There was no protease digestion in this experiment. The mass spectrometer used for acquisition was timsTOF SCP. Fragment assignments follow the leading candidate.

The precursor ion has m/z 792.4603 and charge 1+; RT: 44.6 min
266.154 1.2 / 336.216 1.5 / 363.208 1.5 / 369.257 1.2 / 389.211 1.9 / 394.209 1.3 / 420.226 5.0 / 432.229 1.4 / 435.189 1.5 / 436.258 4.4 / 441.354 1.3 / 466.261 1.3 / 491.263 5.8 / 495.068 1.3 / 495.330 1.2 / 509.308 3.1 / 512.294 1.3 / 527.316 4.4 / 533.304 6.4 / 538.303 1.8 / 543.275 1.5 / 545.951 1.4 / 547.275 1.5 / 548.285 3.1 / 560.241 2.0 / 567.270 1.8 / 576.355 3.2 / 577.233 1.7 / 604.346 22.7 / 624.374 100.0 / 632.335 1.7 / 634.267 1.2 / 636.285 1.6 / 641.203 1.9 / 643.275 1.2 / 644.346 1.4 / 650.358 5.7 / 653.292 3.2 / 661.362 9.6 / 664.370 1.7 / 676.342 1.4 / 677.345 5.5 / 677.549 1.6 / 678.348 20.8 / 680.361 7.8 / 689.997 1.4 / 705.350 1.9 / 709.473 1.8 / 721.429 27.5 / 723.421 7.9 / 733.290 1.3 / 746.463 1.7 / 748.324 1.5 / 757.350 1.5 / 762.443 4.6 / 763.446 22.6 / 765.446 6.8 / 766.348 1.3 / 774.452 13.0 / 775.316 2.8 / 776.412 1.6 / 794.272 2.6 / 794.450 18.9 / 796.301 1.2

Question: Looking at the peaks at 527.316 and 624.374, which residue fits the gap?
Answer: The residue mass of proline (P) is 97.053, which matches the gap of 97.058.

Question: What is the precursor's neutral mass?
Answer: It comes to 791.453 Da, via (m/z − 1.00728) × 1.

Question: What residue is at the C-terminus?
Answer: Leucine or isoleucine (L/I).

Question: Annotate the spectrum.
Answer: b3+ at 266.154; b4+ at 363.208; b5+ at 420.226; int(PPGAL) at 436.258; b6+ at 491.263; y6+ at 527.316; int(PPPGAL) at 533.304; a7+ at 576.355; b7+ at 604.346; y7+ at 624.374; b8+ at 661.362; y8+ at 721.429; precursor-H2O+ at 774.452

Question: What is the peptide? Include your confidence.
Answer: APPPGALGL 99%